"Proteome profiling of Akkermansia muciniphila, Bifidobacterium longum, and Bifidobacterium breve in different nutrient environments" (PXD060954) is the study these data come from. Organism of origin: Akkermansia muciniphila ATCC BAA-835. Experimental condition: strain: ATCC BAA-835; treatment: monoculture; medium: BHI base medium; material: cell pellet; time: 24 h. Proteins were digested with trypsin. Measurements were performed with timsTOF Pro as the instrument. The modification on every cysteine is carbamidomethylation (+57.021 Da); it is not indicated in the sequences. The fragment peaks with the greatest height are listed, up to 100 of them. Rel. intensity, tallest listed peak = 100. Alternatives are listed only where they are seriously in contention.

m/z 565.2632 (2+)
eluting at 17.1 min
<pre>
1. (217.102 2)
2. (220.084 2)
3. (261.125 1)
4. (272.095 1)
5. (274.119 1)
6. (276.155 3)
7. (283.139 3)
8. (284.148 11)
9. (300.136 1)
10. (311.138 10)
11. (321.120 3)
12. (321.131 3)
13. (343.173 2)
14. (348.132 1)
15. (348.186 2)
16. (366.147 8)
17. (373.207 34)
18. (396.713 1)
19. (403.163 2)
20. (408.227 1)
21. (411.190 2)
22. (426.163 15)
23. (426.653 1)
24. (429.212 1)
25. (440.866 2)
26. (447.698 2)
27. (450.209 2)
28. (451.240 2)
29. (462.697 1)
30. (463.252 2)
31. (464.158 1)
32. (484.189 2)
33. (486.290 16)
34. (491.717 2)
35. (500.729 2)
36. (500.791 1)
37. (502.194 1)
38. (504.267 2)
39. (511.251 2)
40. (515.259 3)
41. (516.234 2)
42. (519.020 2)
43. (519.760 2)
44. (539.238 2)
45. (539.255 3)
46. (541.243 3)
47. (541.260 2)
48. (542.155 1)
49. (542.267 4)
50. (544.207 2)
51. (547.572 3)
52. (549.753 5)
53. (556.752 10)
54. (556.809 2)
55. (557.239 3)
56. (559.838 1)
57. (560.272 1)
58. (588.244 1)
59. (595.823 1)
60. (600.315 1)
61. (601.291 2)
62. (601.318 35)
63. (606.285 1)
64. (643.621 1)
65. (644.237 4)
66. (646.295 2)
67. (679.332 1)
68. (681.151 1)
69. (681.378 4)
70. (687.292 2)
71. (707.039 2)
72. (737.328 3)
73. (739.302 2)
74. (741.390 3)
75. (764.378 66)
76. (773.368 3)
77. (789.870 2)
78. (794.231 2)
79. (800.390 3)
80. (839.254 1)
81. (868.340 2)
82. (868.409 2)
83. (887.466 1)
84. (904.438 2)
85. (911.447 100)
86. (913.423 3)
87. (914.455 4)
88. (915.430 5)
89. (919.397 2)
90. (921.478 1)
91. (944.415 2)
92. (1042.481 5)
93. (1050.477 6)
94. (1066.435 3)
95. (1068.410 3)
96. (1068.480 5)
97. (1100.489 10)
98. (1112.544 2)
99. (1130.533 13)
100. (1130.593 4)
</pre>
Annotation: y(2) +EK (276.16), y(3) +P (373.21), y(4) +L (486.29), y(5) +D (601.32), y(6) +Y (764.38), y(7) +F (911.45), y(8) +M (1042.48), b(3) +SMF (366.15), b(5) +YD (644.24), b(3)-H2O (348.13), b(6)-H2O (739.30), prec-NH3^2 (556.75), FY internal (311.14), FYD internal (426.16)
Candidate peptides:
1. SMFYDLPEK	confident
Modifications: none; Cleavages seen: 7 of 8